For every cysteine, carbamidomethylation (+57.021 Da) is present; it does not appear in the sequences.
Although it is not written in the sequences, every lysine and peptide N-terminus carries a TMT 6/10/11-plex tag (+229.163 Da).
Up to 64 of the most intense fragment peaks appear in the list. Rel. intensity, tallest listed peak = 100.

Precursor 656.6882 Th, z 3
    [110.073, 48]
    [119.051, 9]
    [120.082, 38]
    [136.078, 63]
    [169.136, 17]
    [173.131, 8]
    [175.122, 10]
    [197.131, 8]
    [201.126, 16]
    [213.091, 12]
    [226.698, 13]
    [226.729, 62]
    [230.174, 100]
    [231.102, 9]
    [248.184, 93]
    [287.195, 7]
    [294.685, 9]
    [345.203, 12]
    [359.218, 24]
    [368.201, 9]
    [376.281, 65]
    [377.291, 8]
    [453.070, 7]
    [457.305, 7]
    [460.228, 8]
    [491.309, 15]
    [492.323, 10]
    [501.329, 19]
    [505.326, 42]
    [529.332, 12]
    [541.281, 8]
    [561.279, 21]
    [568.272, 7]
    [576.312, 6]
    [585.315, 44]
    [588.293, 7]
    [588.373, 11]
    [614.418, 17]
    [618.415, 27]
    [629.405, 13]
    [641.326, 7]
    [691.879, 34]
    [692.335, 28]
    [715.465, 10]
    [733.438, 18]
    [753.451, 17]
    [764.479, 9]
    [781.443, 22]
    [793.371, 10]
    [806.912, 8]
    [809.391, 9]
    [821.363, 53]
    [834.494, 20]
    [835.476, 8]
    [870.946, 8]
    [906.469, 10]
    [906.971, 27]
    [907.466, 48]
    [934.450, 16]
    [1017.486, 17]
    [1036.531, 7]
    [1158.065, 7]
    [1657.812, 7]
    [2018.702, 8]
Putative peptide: N[+0.9840]DTMELTVTDIEK, probability 0.99
PTMs: deamidation on N1
Elemental formula: C78[13C]8H144N16[15N]2O31S
Calculated monoisotopic mass: 1967.0175 Da
Error: +12.8 ppm
Cleavages seen: 11 of 12
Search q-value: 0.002
From protein: ATP synthase subunit delta, chloroplastic (ATPD, Q9SSS9)
Protein positions: 66-78
Measured neutral mass: 1967.043 Da
Fragment assignments:
230.174,cleaved tag
376.281,y1
821.363,b5
505.326,y2
692.335,b4
618.415,y3
561.279,b3
834.494,y5
733.438,y4
1017.486,b7-H2O
934.450,b6
345.203,b1
793.371,a5
377.291,y1 13C
460.228,b2

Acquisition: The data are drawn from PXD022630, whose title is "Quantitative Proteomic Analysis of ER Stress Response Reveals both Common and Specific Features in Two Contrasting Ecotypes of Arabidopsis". Sample origin: Arabidopsis thaliana. Conditions of this sample: material: whole seedlings. The proteins had been digested by trypsin. MS/MS on Q Exactive, fragmentation by HCD.